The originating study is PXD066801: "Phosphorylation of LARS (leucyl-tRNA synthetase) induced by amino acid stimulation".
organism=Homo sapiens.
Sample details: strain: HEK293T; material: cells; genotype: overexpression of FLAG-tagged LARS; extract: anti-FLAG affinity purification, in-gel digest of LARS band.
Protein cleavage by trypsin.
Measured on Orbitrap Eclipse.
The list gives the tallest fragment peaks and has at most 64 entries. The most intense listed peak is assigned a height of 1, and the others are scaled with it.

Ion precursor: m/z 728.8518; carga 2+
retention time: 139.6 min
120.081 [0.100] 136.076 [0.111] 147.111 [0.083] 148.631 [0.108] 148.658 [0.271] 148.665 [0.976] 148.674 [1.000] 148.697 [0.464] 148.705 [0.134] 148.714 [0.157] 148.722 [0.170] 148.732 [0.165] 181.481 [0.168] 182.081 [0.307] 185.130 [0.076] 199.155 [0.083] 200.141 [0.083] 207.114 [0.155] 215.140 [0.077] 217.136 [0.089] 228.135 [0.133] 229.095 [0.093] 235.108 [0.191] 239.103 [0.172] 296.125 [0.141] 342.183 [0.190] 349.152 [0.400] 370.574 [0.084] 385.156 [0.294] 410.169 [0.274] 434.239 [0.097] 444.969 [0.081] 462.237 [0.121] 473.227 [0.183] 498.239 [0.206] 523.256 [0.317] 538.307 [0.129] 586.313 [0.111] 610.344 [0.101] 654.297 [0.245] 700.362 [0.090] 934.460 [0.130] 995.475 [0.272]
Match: SFNLPMLMLGGGGY, secure, 99%
Calculated mass: 1455.6890 Da; Matched intensity: 40%; Bond coverage: 9 of 13; Organism: Homo sapiens; Measured neutral mass: 1455.689 Da; Peptide ends: one end was not made by the enzyme; Order not fixed by the main ion series: S1-F2, P5-L7
Matched peaks: y1 (182.08); y2 (239.10); y3 (296.13); y5 (410.17); y6 (523.26); y7 (654.30); y10 (995.48); b2 (235.11); b3 (349.15); b4 (462.24); b8 (934.46); a2 (207.11); a4 (434.24); LGG internal (228.14); GGGG internal (229.10); PMLM internal (473.23); PMLML internal (586.31); Imm-F (120.08); Imm-Y (136.08)